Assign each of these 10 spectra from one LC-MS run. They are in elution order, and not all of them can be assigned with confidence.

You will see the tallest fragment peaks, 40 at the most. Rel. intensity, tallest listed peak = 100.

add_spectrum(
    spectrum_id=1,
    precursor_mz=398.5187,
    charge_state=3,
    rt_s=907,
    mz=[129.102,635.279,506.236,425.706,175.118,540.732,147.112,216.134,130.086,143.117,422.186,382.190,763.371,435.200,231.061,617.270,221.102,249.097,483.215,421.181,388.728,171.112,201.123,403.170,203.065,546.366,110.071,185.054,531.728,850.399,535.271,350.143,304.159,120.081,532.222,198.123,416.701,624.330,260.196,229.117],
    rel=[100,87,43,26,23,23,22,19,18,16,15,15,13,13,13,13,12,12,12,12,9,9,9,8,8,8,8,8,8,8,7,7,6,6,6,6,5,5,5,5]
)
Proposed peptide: IDDSKEAMER
Confidence: confident, 99%
Alternative assignments: none close
Theoretical neutral mass: 1192.5394 Da; Intensity explained: 57%; Protein: Transformer-2 protein homolog alpha (TRA2A, Q13595); Measured neutral mass: 1192.534 Da
What each peak is:
* 175.118 = y1
* 304.159 = y2
* 435.200 = y3
* 506.236 = y4
* 635.279 = y5
* 763.371 = y6
* 382.190 = y6^2+
* 850.399 = y7
* 425.706 = y7^2+
* 483.215 = y8^2+
* 540.732 = y9^2+
* 229.117 = b2
* 617.270 = y5-H2O
* 416.701 = y7-H2O^2+
* 531.728 = y9-H2O^2+
* 532.222 = y9-NH3^2+
* 201.123 = a2
* 185.054 = DS-H2O internal
* 198.123 = SK-H2O internal
* 203.065 = DS internal
* 216.134 = SK internal
* 231.061 = DD internal

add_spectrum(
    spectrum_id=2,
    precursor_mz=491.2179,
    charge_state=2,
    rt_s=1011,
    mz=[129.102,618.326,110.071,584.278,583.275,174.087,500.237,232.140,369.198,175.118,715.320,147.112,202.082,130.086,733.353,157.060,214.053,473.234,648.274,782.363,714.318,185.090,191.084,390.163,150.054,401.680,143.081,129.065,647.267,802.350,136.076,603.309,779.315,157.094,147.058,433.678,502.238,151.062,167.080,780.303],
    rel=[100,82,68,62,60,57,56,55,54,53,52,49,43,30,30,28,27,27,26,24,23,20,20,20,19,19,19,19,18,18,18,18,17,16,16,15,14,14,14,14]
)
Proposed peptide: TM[+15.9949]DPSC[+71.0371]LK
Confidence: fairly confident, 90%
Alternative assignments: none close
Protein: Histone acetyltransferase KAT7 (KAT7, O95251); Measured neutral mass: 980.421 Da
What each peak is:
* 147.112 = y1
* 618.326 = y5
* 733.353 = y6
* 129.102 = y1-H2O
* 130.086 = y1-NH3

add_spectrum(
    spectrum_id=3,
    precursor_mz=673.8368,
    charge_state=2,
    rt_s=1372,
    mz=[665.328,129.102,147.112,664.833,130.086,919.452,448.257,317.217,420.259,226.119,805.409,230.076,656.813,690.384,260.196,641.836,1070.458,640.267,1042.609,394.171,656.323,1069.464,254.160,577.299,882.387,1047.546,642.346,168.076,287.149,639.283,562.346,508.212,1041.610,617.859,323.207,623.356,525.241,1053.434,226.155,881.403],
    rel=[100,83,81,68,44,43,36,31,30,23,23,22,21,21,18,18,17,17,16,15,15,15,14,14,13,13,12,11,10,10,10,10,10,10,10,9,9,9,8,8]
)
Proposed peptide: QGNKNDLEMGIK
Confidence: confident, 99%
Alternative assignments: none close
Theoretical neutral mass: 1345.6660 Da; Intensity explained: 74%; Protein: Target of EGR1 protein 1 (TOE1, Q96GM8); Measured neutral mass: 1345.659 Da
What each peak is:
* 147.112 = y1
* 260.196 = y2
* 317.217 = y3
* 448.257 = y4
* 577.299 = y5
* 690.384 = y6
* 805.409 = y7
* 919.452 = y8
* 1047.546 = y9
* 129.102 = y1-H2O
* 130.086 = y1-NH3
* 168.076 = b2-H2O
* 525.241 = b5-NH3
* 639.283 = b6-H2O
* 640.267 = b6-NH3
* 881.403 = b8-H2O
* 882.387 = b8-NH3
* 1069.464 = b10-H2O
* 1070.458 = b10-NH3
* 664.833 = precursor-H2O^2+
* 665.328 = precursor-NH3^2+
* 230.076 = ND internal

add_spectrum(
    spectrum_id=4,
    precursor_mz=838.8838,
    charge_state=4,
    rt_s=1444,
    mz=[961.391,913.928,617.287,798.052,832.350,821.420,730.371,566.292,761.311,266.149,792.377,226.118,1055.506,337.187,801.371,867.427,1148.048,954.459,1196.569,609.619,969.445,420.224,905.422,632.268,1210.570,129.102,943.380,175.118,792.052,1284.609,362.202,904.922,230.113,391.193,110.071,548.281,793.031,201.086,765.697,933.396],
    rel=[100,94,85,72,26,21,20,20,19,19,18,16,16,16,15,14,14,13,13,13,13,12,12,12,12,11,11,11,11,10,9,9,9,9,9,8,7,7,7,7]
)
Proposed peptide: KC[+71.0371]EAEEAEPPAATQPQTSETQTSHLPESER
Confidence: fairly confident, 90%
Alternative assignments: none close
Protein: Apoptotic chromatin condensation inducer in the nucleus (ACIN1, Q9UKV3); Measured neutral mass: 3351.506 Da
What each peak is:
* 175.118 = y1
* 391.193 = y3
* 617.287 = y5
* 730.371 = y6
* 867.427 = y7
* 954.459 = y8
* 1055.506 = y9
* 1284.609 = y11
* 801.371 = y14^2+
* 913.928 = y16^2+
* 609.619 = y16^3+
* 1148.048 = y21^2+
* 765.697 = y21^3+
* 1196.569 = y22^2+
* 798.052 = y22^3+
* 632.268 = b5
* 761.311 = b6
* 832.350 = b7
* 961.391 = b8
* 904.922 = y16-H2O^2+
* 905.422 = y16-NH3^2+
* 969.445 = y17-NH3^2+
* 943.380 = b8-H2O
* 933.396 = a8
* 201.086 = EA internal
* 226.118 = QP internal
* 230.113 = TQ internal
* 266.149 = PPA internal
* 337.187 = PPAA internal
* 566.292 = PPAATQ internal
* 110.071 = imm. H

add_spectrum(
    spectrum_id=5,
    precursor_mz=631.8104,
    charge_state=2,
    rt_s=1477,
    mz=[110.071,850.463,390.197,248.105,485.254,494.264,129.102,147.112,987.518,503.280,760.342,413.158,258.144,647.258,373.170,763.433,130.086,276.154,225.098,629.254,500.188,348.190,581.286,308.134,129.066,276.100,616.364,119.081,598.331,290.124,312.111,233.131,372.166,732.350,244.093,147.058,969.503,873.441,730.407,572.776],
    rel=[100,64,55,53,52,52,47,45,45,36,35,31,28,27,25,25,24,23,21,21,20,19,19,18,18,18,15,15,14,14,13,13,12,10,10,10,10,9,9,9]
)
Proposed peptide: TC[+71.0371]HSFIINEK
Confidence: fairly confident, 90%
Alternative assignments: none close
Measured neutral mass: 1261.606 Da
What each peak is:
* 147.112 = y1
* 276.154 = y2
* 390.197 = y3
* 503.280 = y4
* 616.364 = y5
* 763.433 = y6
* 850.463 = y7
* 987.518 = y8
* 494.264 = y8^2+
* 581.286 = y9^2+
* 276.100 = b2
* 413.158 = b3
* 500.188 = b4
* 647.258 = b5
* 760.342 = b6
* 129.102 = y1-H2O
* 130.086 = y1-NH3
* 258.144 = y2-H2O
* 373.170 = y3-NH3
* 969.503 = y8-H2O
* 485.254 = y8-H2O^2+
* 572.776 = y9-NH3^2+
* 629.254 = b5-H2O
* 248.105 = a2
* 732.350 = a6
* 225.098 = HS internal
* 244.093 = NE internal
* 312.111 = C[+71.0371]H internal
* 348.190 = SFI internal
* 372.166 = HSF internal
* 110.071 = imm. H

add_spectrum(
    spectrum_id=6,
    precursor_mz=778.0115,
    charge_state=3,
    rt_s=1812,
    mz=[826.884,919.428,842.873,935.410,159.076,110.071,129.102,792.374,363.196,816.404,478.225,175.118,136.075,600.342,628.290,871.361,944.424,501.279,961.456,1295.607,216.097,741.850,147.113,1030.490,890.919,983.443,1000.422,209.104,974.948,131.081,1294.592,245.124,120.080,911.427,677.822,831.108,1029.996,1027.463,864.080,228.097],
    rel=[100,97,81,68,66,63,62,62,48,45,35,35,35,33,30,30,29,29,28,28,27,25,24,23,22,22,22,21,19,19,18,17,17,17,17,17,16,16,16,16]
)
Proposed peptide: TGSQGQC[+71.0371]TQVRVEFM[+15.9949]DDTSR
Confidence: tentative, 60%
Alternative assignments: none close
Measured neutral mass: 2331.013 Da
What each peak is:
* 175.118 = y1
* 363.196 = y3
* 478.225 = y4
* 159.076 = b2
* 245.124 = y2-NH3
* 228.097 = b3-H2O
* 131.081 = a2
* 120.080 = imm. F

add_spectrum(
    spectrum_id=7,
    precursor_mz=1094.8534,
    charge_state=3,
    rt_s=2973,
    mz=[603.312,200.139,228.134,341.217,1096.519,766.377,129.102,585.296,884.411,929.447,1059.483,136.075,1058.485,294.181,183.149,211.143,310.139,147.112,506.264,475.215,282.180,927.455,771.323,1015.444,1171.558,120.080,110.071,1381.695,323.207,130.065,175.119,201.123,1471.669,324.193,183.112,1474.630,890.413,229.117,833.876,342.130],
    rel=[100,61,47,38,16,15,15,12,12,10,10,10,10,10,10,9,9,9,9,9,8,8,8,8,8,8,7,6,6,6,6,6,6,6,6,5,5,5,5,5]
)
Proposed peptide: NLLPAC[+71.0371]YQHLMTNEDSPIIEYYPPDFK
Confidence: fairly confident, 90%
Alternative assignments: none close
Protein: 5'-3' exoribonuclease 1 (XRN1, Q8IZH2); Measured neutral mass: 3281.538 Da
What each peak is:
* 147.112 = y1
* 294.181 = y2
* 506.264 = y4
* 603.312 = y5
* 766.377 = y6
* 929.447 = y7
* 1058.485 = y8
* 1171.558 = y9
* 1381.695 = y11
* 1471.669 = y24^2+
* 228.134 = b2
* 341.217 = b3
* 129.102 = y1-H2O
* 585.296 = y5-H2O
* 323.207 = b3-H2O
* 324.193 = b3-NH3
* 200.139 = a2
* 183.149 = LP-CO internal
* 211.143 = LP internal
* 282.180 = LPA internal
* 310.139 = PPD internal
* 771.323 = PAC[+71.0371]YQH internal
* 110.071 = imm. H
* 120.080 = imm. F
* 136.075 = imm. Y
* 1059.483 = y8 13C

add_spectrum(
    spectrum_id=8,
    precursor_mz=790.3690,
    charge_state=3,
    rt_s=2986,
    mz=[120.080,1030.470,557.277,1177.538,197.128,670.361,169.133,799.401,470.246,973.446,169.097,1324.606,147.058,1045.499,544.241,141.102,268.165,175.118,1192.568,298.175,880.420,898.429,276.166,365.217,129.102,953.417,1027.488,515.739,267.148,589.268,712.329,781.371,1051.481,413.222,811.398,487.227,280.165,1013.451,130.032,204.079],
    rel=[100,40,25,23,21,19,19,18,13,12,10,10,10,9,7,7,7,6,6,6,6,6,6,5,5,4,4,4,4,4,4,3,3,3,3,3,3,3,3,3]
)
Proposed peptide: VPAPVTMDSFFFGC[+71.0371]ELSGHTR
Confidence: fairly confident, 90%
Alternative assignments: none close
Protein: Nucleoplasmin-3 (NPM3, O75607); Measured neutral mass: 2368.085 Da
What each peak is:
* 175.118 = y1
* 276.166 = y2
* 413.222 = y3
* 470.246 = y4
* 557.277 = y5
* 670.361 = y6
* 799.401 = y7
* 973.446 = y8
* 487.227 = y8^2+
* 1030.470 = y9
* 515.739 = y9^2+
* 1177.538 = y10
* 589.268 = y10^2+
* 1324.606 = y11
* 953.417 = y16^2+
* 1051.481 = y18^2+
* 197.128 = b2
* 268.165 = b3
* 365.217 = b4
* 811.398 = b8
* 898.429 = b9
* 1045.499 = b10
* 1192.568 = b11
* 1013.451 = y9-NH3
* 880.420 = b9-H2O
* 1027.488 = b10-H2O
* 169.133 = a2
* 141.102 = PA-CO internal
* 169.097 = PA internal
* 280.165 = PVT-H2O internal
* 298.175 = PVT internal
* 544.241 = PVTMD internal
* 120.080 = imm. F

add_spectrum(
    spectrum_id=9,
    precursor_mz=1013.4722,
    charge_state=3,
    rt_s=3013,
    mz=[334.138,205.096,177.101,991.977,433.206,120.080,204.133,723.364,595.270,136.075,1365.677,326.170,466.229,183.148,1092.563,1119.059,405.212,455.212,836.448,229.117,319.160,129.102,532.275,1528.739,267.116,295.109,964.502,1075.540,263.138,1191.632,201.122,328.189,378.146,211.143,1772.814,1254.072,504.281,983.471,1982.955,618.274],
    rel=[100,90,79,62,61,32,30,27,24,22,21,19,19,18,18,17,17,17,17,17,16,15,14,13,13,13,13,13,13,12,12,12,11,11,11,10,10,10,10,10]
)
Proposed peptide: GFEVVYMTEPIDEYC[+71.0371]VQQLKEFDGK
Confidence: fairly confident, 90%
Alternative assignments: none close
Measured neutral mass: 3037.395 Da
What each peak is:
* 204.133 = y2
* 319.160 = y3
* 466.229 = y4
* 595.270 = y5
* 723.364 = y6
* 836.448 = y7
* 964.502 = y8
* 1092.563 = y9
* 1191.632 = y10
* 1365.677 = y11
* 1528.739 = y12
* 1772.814 = y14
* 1982.955 = y16
* 991.977 = y16^2+
* 1254.072 = y20^2+
* 205.096 = b2
* 334.138 = b3
* 433.206 = b4
* 532.275 = b5
* 129.102 = y1-H2O
* 1075.540 = y9-NH3
* 983.471 = y16-NH3^2+
* 177.101 = a2
* 405.212 = a4
* 504.281 = a5
* 183.148 = PI-CO internal
* 201.122 = EV-CO internal
* 211.143 = PI internal
* 229.117 = EV internal
* 263.138 = VY internal
* 267.116 = YM-CO internal
* 295.109 = YM internal
* 326.170 = PID internal
* 455.212 = EPID internal
* 618.274 = PIDEY internal
* 120.080 = imm. F
* 136.075 = imm. Y

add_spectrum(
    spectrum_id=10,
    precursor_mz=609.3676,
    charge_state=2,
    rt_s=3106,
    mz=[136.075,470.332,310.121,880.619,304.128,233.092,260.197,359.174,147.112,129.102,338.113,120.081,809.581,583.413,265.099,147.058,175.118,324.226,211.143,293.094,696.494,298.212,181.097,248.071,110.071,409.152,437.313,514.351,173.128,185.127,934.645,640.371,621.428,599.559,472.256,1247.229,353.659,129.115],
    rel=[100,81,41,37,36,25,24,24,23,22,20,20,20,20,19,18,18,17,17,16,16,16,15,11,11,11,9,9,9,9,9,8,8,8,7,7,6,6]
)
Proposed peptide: YC[+71.0371]ALLLPLLK
Confidence: fairly confident, 90%
Alternative assignments: none close
Protein: Translation initiation factor eIF2B subunit epsilon (EIF2B5, Q13144); Measured neutral mass: 1216.721 Da
What each peak is:
* 147.112 = y1
* 260.197 = y2
* 470.332 = y4
* 583.413 = y5
* 696.494 = y6
* 809.581 = y7
* 880.619 = y8
* 338.113 = b2
* 409.152 = b3
* 129.102 = y1-H2O
* 310.121 = a2
* 185.127 = AL internal
* 211.143 = LP internal
* 298.212 = ALL internal
* 324.226 = LLP internal
* 359.174 = C[+71.0371]AL internal
* 437.313 = LLLP internal
* 472.256 = C[+71.0371]ALL internal
* 136.075 = imm. Y

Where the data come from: The sample comes from Homo sapiens. Recorded for this sample: strain: A549; material: cell lysate immunoprecipitate; genotype: FGFR3 overexpression; extract: anti-FLAG immunoprecipitation. Digestion protease: trypsin. Instrument: Orbitrap Exploris 480; fragmentation: HCD.